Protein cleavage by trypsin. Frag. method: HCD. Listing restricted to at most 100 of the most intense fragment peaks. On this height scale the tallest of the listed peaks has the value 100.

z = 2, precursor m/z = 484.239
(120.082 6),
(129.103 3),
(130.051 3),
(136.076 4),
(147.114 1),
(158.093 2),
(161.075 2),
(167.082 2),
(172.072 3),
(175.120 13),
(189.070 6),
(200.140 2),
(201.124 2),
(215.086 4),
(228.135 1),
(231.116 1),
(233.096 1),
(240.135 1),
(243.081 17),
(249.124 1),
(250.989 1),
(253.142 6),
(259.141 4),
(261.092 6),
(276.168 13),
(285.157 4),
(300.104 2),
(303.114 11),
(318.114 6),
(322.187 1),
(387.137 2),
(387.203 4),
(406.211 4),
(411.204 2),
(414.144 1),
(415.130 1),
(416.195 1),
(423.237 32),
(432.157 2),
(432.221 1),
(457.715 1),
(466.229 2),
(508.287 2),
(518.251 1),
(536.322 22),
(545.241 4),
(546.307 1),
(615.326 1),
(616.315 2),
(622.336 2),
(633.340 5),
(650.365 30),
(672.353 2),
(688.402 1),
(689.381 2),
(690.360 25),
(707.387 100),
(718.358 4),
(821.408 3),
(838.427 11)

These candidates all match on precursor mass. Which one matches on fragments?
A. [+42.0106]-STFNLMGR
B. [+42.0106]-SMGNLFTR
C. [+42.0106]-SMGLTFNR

Which one? B, [+42.0106]-SMGNLFTR. Matching b and y ions: 3 for A, 12 for B and 7 for C.

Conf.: 0.99
Peaks accounted for:
| m/z | ion |
|---|---|
| 707.39 | y6 |
| 423.24 | y3 |
| 650.37 | y5 |
| 690.36 | y6-NH3 |
| 536.32 | y4 |
| 243.08 | b2-H2O |
| 175.12 | y1 |
| 276.17 | y2 |
| 303.11 | MGN internal |
| 838.43 | y7 |
| 318.11 | b3 |
| 120.08 | F immonium |
| 189.07 | MG internal |
| 261.09 | b2 |
| 633.34 | y5-NH3 |
| 259.14 | y2-NH3 |
| 285.16 | GNL internal |
| 545.24 | b5 |
| 406.21 | y3-NH3 |
| 172.07 | GN internal |
| 821.41 | y7-NH3 |
| 130.05 | b1 |
| 300.10 | b3-H2O |
| 158.09 | y1-NH3 |
| 432.16 | b4 |
| 200.14 | NL-CO internal |
| 411.20 | y7-NH3 2+ |
| 689.38 | y6-H2O |
| 161.08 | MG-CO internal |
| 228.14 | NL internal |
| 249.12 | FT internal |
| 415.13 | b4-NH3 |
| 414.14 | b4-H2O |
| 233.10 | a2 |
| 231.12 | FT-H2O internal |